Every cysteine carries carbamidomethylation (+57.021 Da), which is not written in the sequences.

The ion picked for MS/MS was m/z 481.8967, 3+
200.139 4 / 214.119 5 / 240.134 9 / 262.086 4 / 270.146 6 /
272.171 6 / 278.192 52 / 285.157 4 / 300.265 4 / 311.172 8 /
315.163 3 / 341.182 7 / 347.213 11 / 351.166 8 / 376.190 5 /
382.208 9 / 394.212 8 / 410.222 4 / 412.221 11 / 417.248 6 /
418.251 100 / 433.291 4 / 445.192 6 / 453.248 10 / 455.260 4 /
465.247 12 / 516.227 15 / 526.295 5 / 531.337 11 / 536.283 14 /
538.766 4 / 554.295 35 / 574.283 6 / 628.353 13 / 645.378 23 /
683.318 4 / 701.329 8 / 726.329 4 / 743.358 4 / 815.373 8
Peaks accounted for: y2 (278.192) | y3 (445.192) | y4 (516.227) | y5^2 (315.163) | y6 (743.358) | b3 (270.146) | b4 (341.182) | b5 (412.221) | b7 (554.295) | b8 (701.329) | b9 (815.373) | y3-H3PO4 (347.213) | y4-H3PO4 (418.251) | y5-H3PO4 (531.337) | y6-H3PO4 (645.378) | y6-NH3 (726.329) | b5-H2O (394.212) | b6-H2O (465.247) | b7-H2O (536.283) | b8-H2O (683.318) | AAA internal (214.119) | PAA internal (240.134) | M[Oxidation]N internal (262.086) | AAAA internal (285.157) | PAAA internal (311.172) | PAAAA internal (382.208) | PAAAAA internal (453.248)
Hits: {"TPAAAAAM[Oxidation]NLAS[Phospho]PR[Label:13C(6)]": "almost certain"}
Modified residues: oxidation on M8, phosphorylation on S12 and a heavy SILAC label on R14; Elemental formula: C50[13C]6H97N18O22PS; Calculated mass: 1442.6684 Da; Error: -0.1 ppm; Intensity explained: 84%; Backbone bonds with an ion: 9 of 13; Protein: Serine/arginine repetitive matrix protein 2 (SRRM2, Q9UQ35); Protein positions: 2261-2274; Species: Homo sapiens; Neutral mass: 1442.668 Da

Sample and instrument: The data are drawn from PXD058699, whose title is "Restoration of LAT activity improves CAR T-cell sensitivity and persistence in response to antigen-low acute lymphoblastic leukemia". Taxon: Homo sapiens. Experimental condition: strain: Jurkat (CD22BBz CAR clone) co-incubated with NALM6; material: cells; time: 15 min co-incubation; extract: phosphopeptides (TiO2 and Fe-NTA enrichment); fraction: high pH fraction 5. Proteolytic enzyme: trypsin. The mass spectrometer used was Q Exactive HF-X, with HCD as the fragmentation method.